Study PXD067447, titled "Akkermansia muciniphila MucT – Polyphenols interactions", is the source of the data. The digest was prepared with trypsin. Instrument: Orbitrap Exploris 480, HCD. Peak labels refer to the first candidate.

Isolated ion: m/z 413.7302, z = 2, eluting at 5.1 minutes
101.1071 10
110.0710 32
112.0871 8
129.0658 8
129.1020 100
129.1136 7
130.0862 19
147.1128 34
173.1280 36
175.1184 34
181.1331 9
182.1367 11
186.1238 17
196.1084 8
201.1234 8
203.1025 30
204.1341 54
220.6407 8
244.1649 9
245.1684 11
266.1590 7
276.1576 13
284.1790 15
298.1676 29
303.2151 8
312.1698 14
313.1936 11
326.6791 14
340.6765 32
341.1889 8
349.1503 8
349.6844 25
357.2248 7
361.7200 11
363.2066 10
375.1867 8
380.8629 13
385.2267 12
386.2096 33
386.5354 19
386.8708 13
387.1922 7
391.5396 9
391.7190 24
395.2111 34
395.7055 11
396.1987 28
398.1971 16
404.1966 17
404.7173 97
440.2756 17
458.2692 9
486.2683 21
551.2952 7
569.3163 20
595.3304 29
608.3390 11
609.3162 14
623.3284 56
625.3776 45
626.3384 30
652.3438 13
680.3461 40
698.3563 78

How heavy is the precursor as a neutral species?
Taking the proton mass 1.00728 off the m/z and then multiplying by 2 gives 825.446 Da.

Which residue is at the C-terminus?
It is lysine (K).

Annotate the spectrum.
- 101.1071: immonium K
- 110.0710: immonium H
- 112.0871: immonium R-NH3
- 129.1020: y1-H2O
- 129.1136: immonium R
- 130.0862: y1-NH3
- 147.1128: y1
- 173.1280: a2
- 186.1238: y2-H2O
- 201.1234: b2
- 204.1341: y2
- 312.1698: b5 2+
- 340.6765: b6 2+
- 341.1889: y3
- 357.2248: b3
- 363.2066: y6 2+
- 458.2692: a4
- 486.2683: b4
- 595.3304: a5
- 609.3162: y5-NH3
- 623.3284: b5
- 626.3384: y5
- 680.3461: b6

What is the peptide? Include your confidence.
TVREHGK
Assignment confidence: very strong